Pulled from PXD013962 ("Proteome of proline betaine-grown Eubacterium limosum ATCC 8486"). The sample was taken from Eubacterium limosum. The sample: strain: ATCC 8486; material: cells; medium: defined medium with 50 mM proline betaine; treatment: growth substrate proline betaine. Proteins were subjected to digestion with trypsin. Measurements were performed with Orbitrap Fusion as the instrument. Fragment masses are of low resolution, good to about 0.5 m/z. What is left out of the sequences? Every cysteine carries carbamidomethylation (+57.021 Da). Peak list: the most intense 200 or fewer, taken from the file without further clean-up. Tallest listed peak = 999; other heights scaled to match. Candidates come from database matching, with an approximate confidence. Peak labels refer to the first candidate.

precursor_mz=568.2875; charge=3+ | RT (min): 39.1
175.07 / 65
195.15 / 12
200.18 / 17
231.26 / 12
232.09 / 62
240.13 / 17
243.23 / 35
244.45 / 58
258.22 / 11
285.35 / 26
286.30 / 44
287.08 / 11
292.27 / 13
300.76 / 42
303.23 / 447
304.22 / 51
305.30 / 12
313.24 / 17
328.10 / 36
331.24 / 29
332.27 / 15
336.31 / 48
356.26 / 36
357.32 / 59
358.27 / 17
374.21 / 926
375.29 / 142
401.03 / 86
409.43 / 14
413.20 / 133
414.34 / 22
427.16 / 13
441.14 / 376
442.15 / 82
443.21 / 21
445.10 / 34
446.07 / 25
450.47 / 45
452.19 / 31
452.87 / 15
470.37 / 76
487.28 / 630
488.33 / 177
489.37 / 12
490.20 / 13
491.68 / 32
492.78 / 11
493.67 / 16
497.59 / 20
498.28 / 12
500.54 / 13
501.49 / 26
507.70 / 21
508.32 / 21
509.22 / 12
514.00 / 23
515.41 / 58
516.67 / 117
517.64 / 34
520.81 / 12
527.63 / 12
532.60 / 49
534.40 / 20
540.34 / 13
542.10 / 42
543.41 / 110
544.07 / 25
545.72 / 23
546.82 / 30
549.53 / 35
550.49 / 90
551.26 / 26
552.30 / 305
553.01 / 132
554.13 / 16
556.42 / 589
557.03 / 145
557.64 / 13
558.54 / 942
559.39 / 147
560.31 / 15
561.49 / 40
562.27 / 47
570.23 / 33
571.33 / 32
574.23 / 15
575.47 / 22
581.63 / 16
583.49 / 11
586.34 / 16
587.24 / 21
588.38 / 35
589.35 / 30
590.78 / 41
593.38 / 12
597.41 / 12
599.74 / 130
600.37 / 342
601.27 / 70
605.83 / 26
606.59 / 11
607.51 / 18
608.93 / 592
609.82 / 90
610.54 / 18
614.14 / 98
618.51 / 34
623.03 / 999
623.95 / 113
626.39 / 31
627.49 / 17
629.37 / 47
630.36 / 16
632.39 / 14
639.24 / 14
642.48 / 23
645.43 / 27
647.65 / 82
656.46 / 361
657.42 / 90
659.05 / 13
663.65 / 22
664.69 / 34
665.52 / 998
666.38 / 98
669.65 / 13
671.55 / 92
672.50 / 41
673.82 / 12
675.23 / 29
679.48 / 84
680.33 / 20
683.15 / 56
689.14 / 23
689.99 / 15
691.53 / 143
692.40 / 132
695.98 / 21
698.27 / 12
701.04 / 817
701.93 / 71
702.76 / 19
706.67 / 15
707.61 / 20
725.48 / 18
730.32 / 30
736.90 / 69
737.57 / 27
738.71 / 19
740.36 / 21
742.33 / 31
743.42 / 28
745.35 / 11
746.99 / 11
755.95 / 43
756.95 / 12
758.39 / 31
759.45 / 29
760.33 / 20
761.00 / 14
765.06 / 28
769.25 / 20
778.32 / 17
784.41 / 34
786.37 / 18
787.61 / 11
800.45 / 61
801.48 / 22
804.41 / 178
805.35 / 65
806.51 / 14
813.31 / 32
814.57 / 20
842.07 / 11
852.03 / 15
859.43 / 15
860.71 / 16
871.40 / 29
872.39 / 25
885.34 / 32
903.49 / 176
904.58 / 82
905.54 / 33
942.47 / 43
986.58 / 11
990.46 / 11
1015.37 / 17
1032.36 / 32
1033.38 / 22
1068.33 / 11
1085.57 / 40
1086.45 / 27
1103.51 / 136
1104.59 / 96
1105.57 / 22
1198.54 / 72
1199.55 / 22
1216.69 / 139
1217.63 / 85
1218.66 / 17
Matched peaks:
- y1 +R, 175.07
- y2 +Q, 303.23
- y3 +A, 374.21
- y4 +I, 487.28
- y5 +L, 600.37
- y6 +A, 671.55
- y7 +E, 800.45
- y7(2+), 401.03
- y10(2+) +SEV, 558.54
- y11(2+) +E, 623.03
- y12(2+) +L, 679.48
- y13(2+) +D, 736.90
- b5, 588.38
- b6 +S, 675.23
- b7 +E, 804.41
- b8 +V, 903.49
- b9(2+) +E, 516.67
- b10 +A, 1103.51
- b10(2+), 552.30
- b11 +L, 1216.69
- b11(2+), 608.93
- b12(2+) +I, 665.52
- b13(2+) +A, 701.04
- y3-18, 356.26
- b10-18(2+), 543.41
- b11-18(2+), 599.74
- b12-18(2+), 656.46
- y3 M+1, 375.29
- y4 M+1, 488.33
- y5 M+1, 601.27
- y6 M+1, 672.50
- y7 M+1, 801.48
- b7 M+1, 805.35
- b8 M+1, 904.58
- b10 M+1, 1104.59
- b11 M+1, 1217.63
Possible sequences:
* ETDLESEVEALIAQR - 0.99
Theoretical neutral mass: 1701.8421 Da
Protein: Cysteine--tRNA ligase (cysS, A0AAC9QVI0)
Species: Eubacterium limosum
Neutral mass: 1701.841 Da
Order not fixed by the main ion series: E1-T2